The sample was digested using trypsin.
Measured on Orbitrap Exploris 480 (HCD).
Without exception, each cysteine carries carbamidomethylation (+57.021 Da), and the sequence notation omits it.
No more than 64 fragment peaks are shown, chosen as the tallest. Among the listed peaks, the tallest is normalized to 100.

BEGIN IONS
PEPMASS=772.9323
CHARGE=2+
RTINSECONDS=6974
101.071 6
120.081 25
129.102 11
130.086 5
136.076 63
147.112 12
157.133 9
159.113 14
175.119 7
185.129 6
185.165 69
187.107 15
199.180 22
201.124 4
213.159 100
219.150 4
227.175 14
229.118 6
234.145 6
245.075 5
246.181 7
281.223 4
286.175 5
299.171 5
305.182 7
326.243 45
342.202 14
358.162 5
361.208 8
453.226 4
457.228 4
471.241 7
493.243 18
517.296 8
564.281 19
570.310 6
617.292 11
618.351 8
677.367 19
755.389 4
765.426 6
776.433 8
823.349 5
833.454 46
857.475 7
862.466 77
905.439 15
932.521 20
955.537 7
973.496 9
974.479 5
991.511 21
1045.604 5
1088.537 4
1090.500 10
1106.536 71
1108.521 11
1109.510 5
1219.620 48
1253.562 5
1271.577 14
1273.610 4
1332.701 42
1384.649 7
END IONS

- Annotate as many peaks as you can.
  120.081: imm(F), 129.102: y1-H2O, 130.086: y1-NH3, 147.112: y1, 185.165: a2, 199.180: int(IL-CO), 201.124: int(LD-CO), 213.159: b2, 227.175: int(IL), 229.118: int(LD), 245.075: int(DE), 246.181: y2, 326.243: b3, 342.202: int(LLD), 358.162: int(LDE), 361.208: y3, 471.241: int(LLDE), 517.296: y5, 617.292: int(PFTGVD), 618.351: y6, 862.466: y8, 973.496: y9-H2O, 974.479: y9-NH3, 991.511: y9, 1106.536: y10, 1219.620: y11, 1332.701: y12

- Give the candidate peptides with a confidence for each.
  VILLDEPFTGVDVK
P(correct): 99%
Looks chimeric with: SVVYKEEEGSYLVGVLAGMASK (3+, m/z 772.73): 187.107: b2, 234.145: y2, 286.175: b3, 305.182: y3, 493.243: y5, 564.281: y6, 677.367: y7, 776.433: y8, 833.454: y9, 932.521: y10, 1045.604: y11, 1108.521: b10, 1271.577: b11